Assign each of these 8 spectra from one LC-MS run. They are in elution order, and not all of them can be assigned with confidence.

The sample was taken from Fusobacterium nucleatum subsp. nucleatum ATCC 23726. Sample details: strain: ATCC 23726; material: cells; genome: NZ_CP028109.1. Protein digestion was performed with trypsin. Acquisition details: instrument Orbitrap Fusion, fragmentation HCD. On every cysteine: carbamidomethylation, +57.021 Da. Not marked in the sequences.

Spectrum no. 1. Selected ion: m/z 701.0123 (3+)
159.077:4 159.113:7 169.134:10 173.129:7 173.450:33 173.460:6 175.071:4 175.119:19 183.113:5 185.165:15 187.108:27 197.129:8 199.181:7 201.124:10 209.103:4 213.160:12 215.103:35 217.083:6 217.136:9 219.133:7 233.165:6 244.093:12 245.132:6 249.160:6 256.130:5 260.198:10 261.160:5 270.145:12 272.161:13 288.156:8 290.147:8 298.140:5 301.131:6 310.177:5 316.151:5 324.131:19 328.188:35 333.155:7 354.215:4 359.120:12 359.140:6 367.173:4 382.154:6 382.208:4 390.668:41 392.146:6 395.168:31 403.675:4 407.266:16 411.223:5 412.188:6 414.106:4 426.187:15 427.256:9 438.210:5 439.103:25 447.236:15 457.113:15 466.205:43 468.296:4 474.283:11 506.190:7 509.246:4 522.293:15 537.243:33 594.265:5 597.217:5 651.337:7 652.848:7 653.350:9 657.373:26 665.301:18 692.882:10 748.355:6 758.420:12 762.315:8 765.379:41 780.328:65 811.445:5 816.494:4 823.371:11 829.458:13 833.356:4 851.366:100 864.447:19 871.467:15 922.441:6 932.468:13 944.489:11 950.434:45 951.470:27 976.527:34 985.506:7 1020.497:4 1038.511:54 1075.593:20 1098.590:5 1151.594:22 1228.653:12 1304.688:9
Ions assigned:
260.198  y2 +LK
407.266  y3 +F
522.293  y4 +D
651.337  y5 +E
765.379  y6 +N
864.447  y7 +V
1038.511  y9 +SS
1151.594  y10 +L
324.131  b3 +ADH
395.168  b4 +A
466.205  b5 +A
537.243  b6 +A
665.301  b7 +Q
333.155  b7++
780.328  b8 +D
390.668  b8++
851.366  b9 +A
426.187  b9++
950.434  b10 +V
748.355  y6-NH3
1020.497  y9-H2O
1304.688  y12-NH3
652.848  y12-NH3++
762.315  b8-H2O
382.154  b8-NH3++
833.356  b9-H2O
159.077  a2
367.173  a4
438.210  a5
509.246  a6
823.371  a9
922.441  a10
159.113  internal-SV-CO
173.129  internal-LS-CO
175.071  internal-SS
183.113  internal-LS-H2O
185.165  internal-VL-CO
187.108  internal-SV
201.124  internal-LS
209.103  internal-HA
213.160  internal-VL
233.165  internal-FL-CO
244.093  internal-QD
261.160  internal-FL
270.145  internal-LSS-H2O
288.156  internal-LSS
359.120  internal-NED
392.146  internal-EDF
506.190  internal-NEDF
653.350  y12-NH3++ isotope
Possible identities:
  ADHAAAQDAVLSSVNEDFLK (prob. 99%)
Monoisotopic mass: 2100.0124 Da
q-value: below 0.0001

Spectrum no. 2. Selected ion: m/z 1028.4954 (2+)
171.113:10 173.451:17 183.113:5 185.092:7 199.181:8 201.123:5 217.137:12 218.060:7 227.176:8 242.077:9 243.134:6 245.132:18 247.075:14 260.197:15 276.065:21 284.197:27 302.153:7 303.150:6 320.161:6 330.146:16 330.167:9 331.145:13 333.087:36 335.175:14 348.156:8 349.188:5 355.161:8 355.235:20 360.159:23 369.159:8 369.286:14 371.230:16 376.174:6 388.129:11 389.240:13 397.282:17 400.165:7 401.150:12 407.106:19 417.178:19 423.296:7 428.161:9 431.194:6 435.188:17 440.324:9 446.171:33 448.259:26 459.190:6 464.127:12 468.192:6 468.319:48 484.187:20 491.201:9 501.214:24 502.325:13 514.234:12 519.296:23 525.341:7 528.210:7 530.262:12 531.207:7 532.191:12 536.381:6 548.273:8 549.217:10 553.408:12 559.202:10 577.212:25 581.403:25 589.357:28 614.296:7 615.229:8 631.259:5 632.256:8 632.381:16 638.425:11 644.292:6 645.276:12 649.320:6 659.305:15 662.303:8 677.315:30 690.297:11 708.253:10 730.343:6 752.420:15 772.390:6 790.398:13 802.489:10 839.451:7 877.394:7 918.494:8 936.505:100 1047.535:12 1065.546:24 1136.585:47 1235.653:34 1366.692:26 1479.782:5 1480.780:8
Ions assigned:
260.197  y2 +LK
389.240  y3 +E
502.325  y4 +L
589.357  y5 +S
752.420  y6 +Y
839.451  y7 +S
936.505  y8 +P
1065.546  y9 +E
1136.585  y10 +A
1235.653  y11 +V
1366.692  y12 +M
1479.782  y13 +L
171.113  b2 +LG
331.145  b3 +C
446.171  b4 +D
577.212  b5 +M
690.297  b6 +L
371.230  y3-H2O
918.494  y8-H2O
1047.535  y9-H2O
428.161  b4-H2O
559.202  b5-H2O
303.150  a3
549.217  a5
662.303  a6
302.153  internal-MVA
330.146  internal-PSY-H2O
330.167  internal-SLE
333.087  internal-GCD
348.156  internal-PSY
360.159  internal-DML
376.174  internal-MLM
407.106  internal-CDM
431.194  internal-MVAE
435.188  internal-PSYS
464.127  internal-GCDM
491.201  internal-DMLM
548.273  internal-PSYSL
677.315  internal-PSYSLE
1480.780  y13 isotope
Possible identities:
  LGCDMLMVAEPSYSLELK (prob. 99%)
Monoisotopic mass: 2054.9727 Da
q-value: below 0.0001

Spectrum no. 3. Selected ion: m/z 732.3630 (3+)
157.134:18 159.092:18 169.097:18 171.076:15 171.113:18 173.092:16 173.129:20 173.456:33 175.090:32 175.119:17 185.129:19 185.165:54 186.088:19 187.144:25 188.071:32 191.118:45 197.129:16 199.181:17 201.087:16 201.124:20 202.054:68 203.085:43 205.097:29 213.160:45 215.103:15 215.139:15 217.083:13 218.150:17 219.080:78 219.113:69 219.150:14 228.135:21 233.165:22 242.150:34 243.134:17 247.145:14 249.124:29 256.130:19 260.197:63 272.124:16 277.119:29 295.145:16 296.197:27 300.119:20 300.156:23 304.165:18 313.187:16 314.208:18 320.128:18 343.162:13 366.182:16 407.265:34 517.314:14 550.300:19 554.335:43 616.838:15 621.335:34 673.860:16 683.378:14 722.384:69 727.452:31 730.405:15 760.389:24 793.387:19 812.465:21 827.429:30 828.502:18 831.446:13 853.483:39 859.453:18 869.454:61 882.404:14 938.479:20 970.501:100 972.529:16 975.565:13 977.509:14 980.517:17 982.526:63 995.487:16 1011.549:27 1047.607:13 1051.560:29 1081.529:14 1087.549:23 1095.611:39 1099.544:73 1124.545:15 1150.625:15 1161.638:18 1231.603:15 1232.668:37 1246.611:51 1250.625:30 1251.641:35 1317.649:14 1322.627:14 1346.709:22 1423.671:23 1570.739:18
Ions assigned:
260.197  y2 +IK
407.265  y3 +F
554.335  y4 +F
683.378  y5 +E
853.483  y7 +GL
982.526  y8 +E
1095.611  y9 +L
1232.668  y10 +H
616.838  y10++
1346.709  y11 +N
673.860  y11++
730.405  y12++ +L
938.479  y16++
219.080  b2 +AM(ox)
320.128  b3 +T
256.130  b3-CH4SO
343.162  b4-CH4SO
Possible identities:
  AM(ox)TSEEALNHLEGLEFFIK (prob. 99%)
Monoisotopic mass: 2194.0616 Da
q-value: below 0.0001

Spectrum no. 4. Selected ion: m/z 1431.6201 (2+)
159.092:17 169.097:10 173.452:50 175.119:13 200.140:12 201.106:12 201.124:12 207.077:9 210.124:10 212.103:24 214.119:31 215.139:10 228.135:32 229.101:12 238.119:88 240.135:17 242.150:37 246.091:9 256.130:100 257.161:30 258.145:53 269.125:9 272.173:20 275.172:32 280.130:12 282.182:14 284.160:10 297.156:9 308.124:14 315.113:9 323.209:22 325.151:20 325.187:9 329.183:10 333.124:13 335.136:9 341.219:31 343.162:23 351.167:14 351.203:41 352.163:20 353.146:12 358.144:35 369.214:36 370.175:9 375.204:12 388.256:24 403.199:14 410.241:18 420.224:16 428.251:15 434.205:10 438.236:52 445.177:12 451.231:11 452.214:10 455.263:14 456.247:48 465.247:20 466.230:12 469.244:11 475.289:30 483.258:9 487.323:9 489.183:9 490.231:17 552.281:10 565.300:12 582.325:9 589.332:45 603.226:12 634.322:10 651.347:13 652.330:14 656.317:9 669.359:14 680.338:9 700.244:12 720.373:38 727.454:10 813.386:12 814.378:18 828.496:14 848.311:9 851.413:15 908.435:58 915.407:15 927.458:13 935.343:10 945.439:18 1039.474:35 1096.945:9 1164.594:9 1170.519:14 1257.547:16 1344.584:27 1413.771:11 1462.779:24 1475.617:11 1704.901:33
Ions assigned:
275.172  y2 +QK
388.256  y3 +I
475.289  y4 +S
589.332  y5 +N
720.373  y6 +M
851.413  y7 +M
908.435  y8 +G
1039.474  y9 +M
1170.519  y10 +M
1257.547  y11 +S
1344.584  y12 +S
1475.617  y13 +M
214.119  b2 +VN
257.161  y2-H2O
258.145  y2-NH3
351.167  b4-NH3
242.150  internal-GAL
269.125  internal-NPG
315.113  internal-NMS-H2O
329.183  internal-SIQ
333.124  internal-NMS
369.214  internal-ALSP
Possible identities:
  VNPGALSPM(ox)EM(ox)NNMSSMMGMMNSIQK (prob. 80%)

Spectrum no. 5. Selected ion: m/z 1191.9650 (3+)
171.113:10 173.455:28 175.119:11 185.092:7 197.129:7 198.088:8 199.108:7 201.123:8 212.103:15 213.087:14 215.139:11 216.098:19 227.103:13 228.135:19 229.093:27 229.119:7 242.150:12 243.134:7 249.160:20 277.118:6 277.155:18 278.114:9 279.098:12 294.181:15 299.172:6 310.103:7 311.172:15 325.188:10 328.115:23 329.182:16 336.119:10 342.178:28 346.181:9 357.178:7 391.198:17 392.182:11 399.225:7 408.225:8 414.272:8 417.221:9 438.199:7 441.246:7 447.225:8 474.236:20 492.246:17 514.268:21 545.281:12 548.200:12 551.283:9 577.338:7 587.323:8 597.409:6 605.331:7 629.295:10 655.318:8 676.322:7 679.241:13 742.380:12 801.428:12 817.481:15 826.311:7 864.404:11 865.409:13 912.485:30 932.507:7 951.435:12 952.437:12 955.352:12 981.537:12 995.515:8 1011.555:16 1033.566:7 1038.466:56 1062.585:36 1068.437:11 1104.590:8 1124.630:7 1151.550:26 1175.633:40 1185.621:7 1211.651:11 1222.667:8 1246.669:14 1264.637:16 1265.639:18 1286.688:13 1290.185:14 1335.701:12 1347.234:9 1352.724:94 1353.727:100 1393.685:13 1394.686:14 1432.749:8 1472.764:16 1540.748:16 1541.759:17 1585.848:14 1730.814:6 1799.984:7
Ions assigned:
801.428  y6
1286.688  y10
1472.764  y11 +W
1585.848  y12 +L
1799.984  y14 +TI
1062.585  y17++ +PNL
1175.633  y19++ +PE
1290.185  y22++ +GTA
277.155  b2 +YL
391.198  b3 +N
492.246  b4 +T
605.331  b5 +L
995.515  b8 +YNL
474.236  b4-H2O
587.323  b5-H2O
865.409  b7-NH3
249.160  a2
577.338  a5
Possible identities:
  YLNTLYNLGTAPEPNLTILWSERLPENWKK (prob. 90%)
Monoisotopic mass: 3572.8668 Da
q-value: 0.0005

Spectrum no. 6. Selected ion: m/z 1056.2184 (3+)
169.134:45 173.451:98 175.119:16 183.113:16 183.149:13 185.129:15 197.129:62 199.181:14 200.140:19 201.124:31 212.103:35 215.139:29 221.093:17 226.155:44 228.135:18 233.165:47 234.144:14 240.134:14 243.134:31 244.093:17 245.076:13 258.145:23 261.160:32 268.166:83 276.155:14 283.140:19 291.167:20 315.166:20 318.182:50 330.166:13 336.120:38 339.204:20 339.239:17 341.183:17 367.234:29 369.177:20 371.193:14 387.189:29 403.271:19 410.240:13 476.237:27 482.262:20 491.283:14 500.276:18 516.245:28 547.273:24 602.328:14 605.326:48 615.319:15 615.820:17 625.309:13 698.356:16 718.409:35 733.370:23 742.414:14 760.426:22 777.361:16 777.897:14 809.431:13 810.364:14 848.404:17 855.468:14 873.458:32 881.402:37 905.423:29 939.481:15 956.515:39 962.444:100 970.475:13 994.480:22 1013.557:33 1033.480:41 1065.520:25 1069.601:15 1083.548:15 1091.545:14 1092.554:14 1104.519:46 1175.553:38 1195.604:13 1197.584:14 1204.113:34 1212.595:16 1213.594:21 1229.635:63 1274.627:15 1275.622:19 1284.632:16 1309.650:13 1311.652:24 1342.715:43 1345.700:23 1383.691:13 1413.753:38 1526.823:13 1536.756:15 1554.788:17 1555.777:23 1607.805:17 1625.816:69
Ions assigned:
234.144  y2 +SK
291.167  y3 +G
491.283  y5 +SL
605.326  y6 +N
718.409  y7 +I
855.468  y8 +H
956.515  y9 +T
1069.601  y10 +I
1229.635  y11 +C
615.319  y11++
1342.715  y12 +I
1413.753  y13 +A
1526.823  y14 +L
1091.545  y21++
1204.113  y23++ +PK
261.160  b2 +FL
318.182  b3 +G
760.426  b7
939.481  y9-NH3
1212.595  y11-NH3
1195.604  y23-NH3++
742.414  b7-H2O
233.165  a2
240.134  internal-GLS-H2O
258.145  internal-GLS
315.166  internal-INS
330.166  internal-LSE
339.239  internal-IPK
341.183  internal-KPD
371.193  internal-ADAL
387.189  internal-GLSE
615.820  y11++ isotope
1213.594  y11-NH3 isotope
Possible identities:
  FLGLSEIPKPDDAADALAICITHINSLGSK (prob. 99%)
Monoisotopic mass: 3165.6380 Da
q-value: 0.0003

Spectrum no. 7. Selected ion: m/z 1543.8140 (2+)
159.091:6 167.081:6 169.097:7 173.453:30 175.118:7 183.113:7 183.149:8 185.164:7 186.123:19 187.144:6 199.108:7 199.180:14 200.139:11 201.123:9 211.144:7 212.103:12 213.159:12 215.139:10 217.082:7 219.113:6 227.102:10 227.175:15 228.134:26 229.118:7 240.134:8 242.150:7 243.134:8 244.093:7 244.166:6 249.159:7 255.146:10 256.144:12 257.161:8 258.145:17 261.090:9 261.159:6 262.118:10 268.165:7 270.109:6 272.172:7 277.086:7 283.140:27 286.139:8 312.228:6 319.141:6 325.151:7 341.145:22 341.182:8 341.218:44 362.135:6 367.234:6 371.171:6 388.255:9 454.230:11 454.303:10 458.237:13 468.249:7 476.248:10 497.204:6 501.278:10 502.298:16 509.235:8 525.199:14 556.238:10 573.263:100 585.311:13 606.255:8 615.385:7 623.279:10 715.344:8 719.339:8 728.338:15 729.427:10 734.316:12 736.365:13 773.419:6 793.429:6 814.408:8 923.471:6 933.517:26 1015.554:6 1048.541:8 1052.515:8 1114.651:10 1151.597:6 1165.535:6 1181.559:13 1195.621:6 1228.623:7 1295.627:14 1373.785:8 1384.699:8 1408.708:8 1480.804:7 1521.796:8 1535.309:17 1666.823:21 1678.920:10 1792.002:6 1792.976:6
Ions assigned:
175.118  y1 +R
272.172  y2 +P
585.311  y5 +ANQ
1480.804  y14
1678.920  y16 +PT
1792.002  y17 +L
458.237  b4
573.263  b5 +D
1295.627  b11
1408.708  b12 +L
255.146  y2-NH3
556.238  b5-NH3
1535.309  p-NH3++
268.165  internal-PGL
367.234  internal-PGLV
Possible identities:
  RATEDGYFLLELPTPGLVTVLSEANQPR (prob. 90%)
Monoisotopic mass: 3085.6084 Da
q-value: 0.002

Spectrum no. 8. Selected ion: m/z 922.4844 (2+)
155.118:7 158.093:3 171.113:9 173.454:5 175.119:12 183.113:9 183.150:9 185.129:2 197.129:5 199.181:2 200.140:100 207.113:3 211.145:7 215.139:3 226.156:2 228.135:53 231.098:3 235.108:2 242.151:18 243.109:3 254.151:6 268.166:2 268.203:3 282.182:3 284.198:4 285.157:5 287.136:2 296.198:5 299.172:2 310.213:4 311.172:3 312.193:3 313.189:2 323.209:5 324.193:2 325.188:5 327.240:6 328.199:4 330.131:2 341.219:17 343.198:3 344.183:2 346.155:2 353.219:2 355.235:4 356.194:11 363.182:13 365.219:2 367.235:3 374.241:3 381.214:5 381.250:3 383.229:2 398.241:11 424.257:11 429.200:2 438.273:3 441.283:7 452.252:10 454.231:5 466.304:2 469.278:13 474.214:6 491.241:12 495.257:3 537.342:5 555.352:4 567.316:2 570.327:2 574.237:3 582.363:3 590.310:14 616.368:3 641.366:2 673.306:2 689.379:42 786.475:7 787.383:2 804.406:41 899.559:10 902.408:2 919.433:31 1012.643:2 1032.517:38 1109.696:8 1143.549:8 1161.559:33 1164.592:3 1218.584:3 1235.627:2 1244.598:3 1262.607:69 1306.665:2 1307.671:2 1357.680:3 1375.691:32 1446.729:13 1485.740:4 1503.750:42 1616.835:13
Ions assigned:
175.119  y1 +R
363.182  y3 +GM
491.241  y4 +Q
590.310  y5 +V
689.379  y6 +V
804.406  y7 +D
919.433  y8 +D
1032.517  y9 +L
1161.559  y10 +E
1262.607  y11 +T
1375.691  y12 +L
1446.729  y13 +A
1503.750  y14 +G
1616.835  y15 +L
228.135  b2 +NI
341.219  b3 +L
398.241  b4 +G
469.278  b5 +A
582.363  b6 +L
158.093  y1-NH3
346.155  y3-NH3
474.214  y4-NH3
787.383  y7-NH3
902.408  y8-NH3
1143.549  y10-H2O
1244.598  y11-H2O
1357.680  y12-H2O
1485.740  y14-H2O
323.209  b3-H2O
324.193  b3-NH3
381.214  b4-NH3
452.252  b5-NH3
200.140  a2
441.283  a5
171.113  internal-LG
185.129  internal-AL
197.129  internal-LT-H2O
215.139  internal-LT
231.098  internal-TE
242.151  internal-LGA
284.198  internal-ILG
285.157  internal-VQG
330.131  internal-DDV
343.198  internal-GALT
344.183  internal-LTE
355.235  internal-ILGA
429.200  internal-DDVV
Possible identities:
  NILGALTELDDVVQGMR (prob. 99%)
Monoisotopic mass: 1842.9509 Da
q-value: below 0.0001